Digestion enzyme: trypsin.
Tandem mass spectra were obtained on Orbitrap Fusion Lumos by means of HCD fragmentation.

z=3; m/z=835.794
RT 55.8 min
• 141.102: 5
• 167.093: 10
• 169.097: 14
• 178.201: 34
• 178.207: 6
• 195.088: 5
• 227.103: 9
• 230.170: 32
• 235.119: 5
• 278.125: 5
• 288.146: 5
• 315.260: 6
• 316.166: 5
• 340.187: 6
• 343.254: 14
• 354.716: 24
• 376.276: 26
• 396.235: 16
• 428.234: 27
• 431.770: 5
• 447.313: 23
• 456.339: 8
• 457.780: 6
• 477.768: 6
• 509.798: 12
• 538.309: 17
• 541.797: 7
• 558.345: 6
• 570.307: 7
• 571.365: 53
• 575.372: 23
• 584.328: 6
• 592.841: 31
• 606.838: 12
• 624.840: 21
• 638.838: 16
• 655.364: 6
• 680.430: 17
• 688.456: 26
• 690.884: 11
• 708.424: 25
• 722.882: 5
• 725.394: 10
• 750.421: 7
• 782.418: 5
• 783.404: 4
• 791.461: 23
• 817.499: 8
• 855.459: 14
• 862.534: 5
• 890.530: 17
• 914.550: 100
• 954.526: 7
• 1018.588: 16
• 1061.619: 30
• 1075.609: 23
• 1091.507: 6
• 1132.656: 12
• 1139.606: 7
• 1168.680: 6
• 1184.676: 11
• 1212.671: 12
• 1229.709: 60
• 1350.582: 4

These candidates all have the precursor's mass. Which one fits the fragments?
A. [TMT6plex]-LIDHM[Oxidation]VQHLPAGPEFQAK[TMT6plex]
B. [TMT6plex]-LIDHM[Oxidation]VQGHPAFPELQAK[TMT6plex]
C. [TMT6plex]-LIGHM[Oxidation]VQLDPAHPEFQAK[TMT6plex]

Answer: B
Matched b and y ion counts: 13 for A, 24 for B and 5 for C.

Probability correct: 99%
Matched peaks:
m/z 376.276: y1 +K[TMT6plex]
m/z 447.313: y2 +A
m/z 575.372: y3 +Q
m/z 688.456: y4 +L
m/z 817.499: y5 +E
m/z 914.550: y6 +P
m/z 457.780: y6++
m/z 1061.619: y7 +F
m/z 1132.656: y8 +A
m/z 1229.709: y9 +P
m/z 343.254: b1 +[TMT6plex]-L
m/z 456.339: b2 +I
m/z 571.365: b3 +D
m/z 708.424: b4 +H
m/z 354.716: b4++
m/z 855.459: b5 +M[Oxidation]
m/z 428.234: b5++
m/z 954.526: b6 +V
m/z 477.768: b6++
m/z 541.797: b7++ +Q
m/z 1139.606: b8 +G
m/z 570.307: b8++
m/z 638.838: b9++ +H
m/z 722.882: b11++ +PA
m/z 558.345: y3-NH3
m/z 791.461: b5-CH4SO
m/z 890.530: b6-CH4SO
m/z 1018.588: b7-CH4SO
m/z 1075.609: b8-CH4SO
m/z 1212.671: b9-CH4SO
m/z 315.260: a1
m/z 680.430: a4
m/z 141.102: int(PA-CO)
m/z 167.093: int(GH-CO)
m/z 169.097: int(PA)
m/z 195.088: int(GH)
m/z 227.103: int(PE)
m/z 235.119: int(HP)
m/z 316.166: int(PAF)
m/z 340.187: int(PEL)
m/z 230.170: cleaved tag